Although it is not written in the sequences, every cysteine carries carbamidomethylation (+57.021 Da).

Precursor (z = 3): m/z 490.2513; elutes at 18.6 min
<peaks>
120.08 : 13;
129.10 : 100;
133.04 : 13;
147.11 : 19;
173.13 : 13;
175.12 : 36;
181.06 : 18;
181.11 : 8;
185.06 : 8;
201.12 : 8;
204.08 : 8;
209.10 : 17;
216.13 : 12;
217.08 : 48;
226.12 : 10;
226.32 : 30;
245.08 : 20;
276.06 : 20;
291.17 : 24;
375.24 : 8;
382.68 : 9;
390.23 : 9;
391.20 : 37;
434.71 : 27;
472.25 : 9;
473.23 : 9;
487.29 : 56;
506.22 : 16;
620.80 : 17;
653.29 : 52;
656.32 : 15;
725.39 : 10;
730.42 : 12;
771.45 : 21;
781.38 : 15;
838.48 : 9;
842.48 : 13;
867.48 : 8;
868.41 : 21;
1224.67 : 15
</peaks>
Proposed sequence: DESGNKITHPVSGK (99%)
Elemental formula: C61H101N19O23 | Calculated monoisotopic mass: 1467.7318 Da | Precursor error: +0.2 ppm | Matched intensity: 38% | Backbone bonds with an ion: 7 of 13 | Source protein: ADP-ribose pyrophosphatase, mitochondrial (Nudt9, Q5XIG0)
Explained peaks: y1-H2O (129.10), y1 (147.11), a2 (217.08), b2 (245.08), y3 (291.17), y4 (390.23), y5 (487.29), y7 (725.39), y8 (838.48), y12 (1224.67)

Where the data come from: Sample: Rattus norvegicus. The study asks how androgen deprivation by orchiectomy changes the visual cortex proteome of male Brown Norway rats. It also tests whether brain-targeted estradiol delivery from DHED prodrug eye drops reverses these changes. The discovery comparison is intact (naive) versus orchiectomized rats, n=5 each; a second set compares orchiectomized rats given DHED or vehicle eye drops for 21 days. Experimental condition: strain: Brown Norway; material: visual cortex; treatment: orchiectomy. The enzyme used for digestion was trypsin. The peptides were measured on Orbitrap Exploris 480.